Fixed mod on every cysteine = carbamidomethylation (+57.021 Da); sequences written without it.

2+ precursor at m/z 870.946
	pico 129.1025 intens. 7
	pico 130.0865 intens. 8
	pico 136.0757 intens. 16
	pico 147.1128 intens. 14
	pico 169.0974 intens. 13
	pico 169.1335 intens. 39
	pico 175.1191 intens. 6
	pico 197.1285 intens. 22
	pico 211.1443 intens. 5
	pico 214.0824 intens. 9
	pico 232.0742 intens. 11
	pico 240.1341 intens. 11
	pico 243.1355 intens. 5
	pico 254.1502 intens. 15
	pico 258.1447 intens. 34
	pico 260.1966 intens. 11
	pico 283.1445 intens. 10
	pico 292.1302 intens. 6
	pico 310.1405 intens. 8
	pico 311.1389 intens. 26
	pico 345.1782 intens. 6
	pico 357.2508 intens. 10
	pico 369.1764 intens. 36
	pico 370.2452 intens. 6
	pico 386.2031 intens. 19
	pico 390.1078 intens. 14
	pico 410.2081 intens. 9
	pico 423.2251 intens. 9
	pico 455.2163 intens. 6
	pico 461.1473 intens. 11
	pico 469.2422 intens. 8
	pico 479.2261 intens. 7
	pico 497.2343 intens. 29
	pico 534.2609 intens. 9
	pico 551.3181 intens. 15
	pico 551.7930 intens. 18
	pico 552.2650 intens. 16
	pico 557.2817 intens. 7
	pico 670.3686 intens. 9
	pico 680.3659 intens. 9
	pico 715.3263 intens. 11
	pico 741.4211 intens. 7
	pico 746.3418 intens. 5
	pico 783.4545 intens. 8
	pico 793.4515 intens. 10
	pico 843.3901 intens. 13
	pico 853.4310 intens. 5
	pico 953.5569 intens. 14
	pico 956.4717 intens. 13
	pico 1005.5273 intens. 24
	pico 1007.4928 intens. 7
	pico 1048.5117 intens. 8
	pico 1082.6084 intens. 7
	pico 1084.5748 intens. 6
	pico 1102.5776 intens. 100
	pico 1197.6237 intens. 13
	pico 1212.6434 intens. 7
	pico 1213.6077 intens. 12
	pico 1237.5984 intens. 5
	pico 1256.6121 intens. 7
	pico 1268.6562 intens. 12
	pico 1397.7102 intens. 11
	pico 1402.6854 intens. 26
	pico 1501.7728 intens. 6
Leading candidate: (carb)-VPVGDQPPDIEYQIK (high, 99%)
PTMs: carbamylation on the N-terminus
Molecular formula: C78H121N19O26
Monoisotopic mass: 1739.8730 Da
Share of listed intensity explained: 49%
Organism: Homo sapiens
Observed mass: 1739.877 Da
Residues the ladder does not order: V1-P2, G4-Q6, P8-D9, Y12-Q13
Annotated peaks:
	pico 129.1025 intens. 7 "y1-H2O"
	pico 130.0865 intens. 8 "y1-NH3"
	pico 136.0757 intens. 16 "immonium Y"
	pico 147.1128 intens. 14 "y1"
	pico 169.0974 intens. 13 "?"
	pico 169.1335 intens. 39 "?"
	pico 175.1191 intens. 6 "?"
	pico 197.1285 intens. 22 "?"
	pico 211.1443 intens. 5 "?"
	pico 214.0824 intens. 9 "?"
	pico 232.0742 intens. 11 "?"
	pico 240.1341 intens. 11 "b2"
	pico 243.1355 intens. 5 "?"
	pico 254.1502 intens. 15 "internal-PVG"
	pico 258.1447 intens. 34 "?"
	pico 260.1966 intens. 11 "y2"
	pico 283.1445 intens. 10 "?"
	pico 292.1302 intens. 6 "?"
	pico 310.1405 intens. 8 "internal-PPD"
	pico 311.1389 intens. 26 "?"
	pico 345.1782 intens. 6 "?"
	pico 357.2508 intens. 10 "?"
	pico 369.1764 intens. 36 "internal-PVGD"
	pico 370.2452 intens. 6 "y3-H2O"
	pico 386.2031 intens. 19 "?"
	pico 390.1078 intens. 14 "?"
	pico 410.2081 intens. 9 "?"
	pico 423.2251 intens. 9 "internal-PPDI"
	pico 455.2163 intens. 6 "internal-PDIE"
	pico 461.1473 intens. 11 "?"
	pico 469.2422 intens. 8 "?"
	pico 479.2261 intens. 7 "?"
	pico 497.2343 intens. 29 "internal-PVGDQ"
	pico 534.2609 intens. 9 "?"
	pico 551.3181 intens. 15 "y4"
	pico 551.7930 intens. 18 "y9++"
	pico 552.2650 intens. 16 "internal-PPDIE"
	pico 557.2817 intens. 7 "?"
	pico 670.3686 intens. 9 "?"
	pico 680.3659 intens. 9 "y5"
	pico 715.3263 intens. 11 "internal-PPDIEY"
	pico 741.4211 intens. 7 "?"
	pico 746.3418 intens. 5 "?"
	pico 783.4545 intens. 8 "?"
	pico 793.4515 intens. 10 "y6"
	pico 843.3901 intens. 13 "?"
	pico 853.4310 intens. 5 "?"
	pico 953.5569 intens. 14 "?"
	pico 956.4717 intens. 13 "?"
	pico 1005.5273 intens. 24 "y8"
	pico 1007.4928 intens. 7 "?"
	pico 1048.5117 intens. 8 "?"
	pico 1082.6084 intens. 7 "?"
	pico 1084.5748 intens. 6 "y9-H2O"
	pico 1102.5776 intens. 100 "y9"
	pico 1197.6237 intens. 13 "?"
	pico 1212.6434 intens. 7 "?"
	pico 1213.6077 intens. 12 "y10-NH3"
	pico 1237.5984 intens. 5 "?"
	pico 1256.6121 intens. 7 "?"
	pico 1268.6562 intens. 12 "?"
	pico 1397.7102 intens. 11 "?"
	pico 1402.6854 intens. 26 "y12"
	pico 1501.7728 intens. 6 "?"

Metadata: Source organism: Homo sapiens. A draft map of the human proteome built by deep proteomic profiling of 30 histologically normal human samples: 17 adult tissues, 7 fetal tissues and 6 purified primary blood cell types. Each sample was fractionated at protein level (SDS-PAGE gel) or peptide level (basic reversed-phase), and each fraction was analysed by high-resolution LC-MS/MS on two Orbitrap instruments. Conditions of this sample: clinical group: histologically normal; time: adult; material: monocytes; extract: basic reversed-phase peptide fractionation; method: basic reversed-phase fractionation, LTQ Orbitrap Elite; fraction: 18. Digestion protease: trypsin. The experiment used HCD for fragmentation.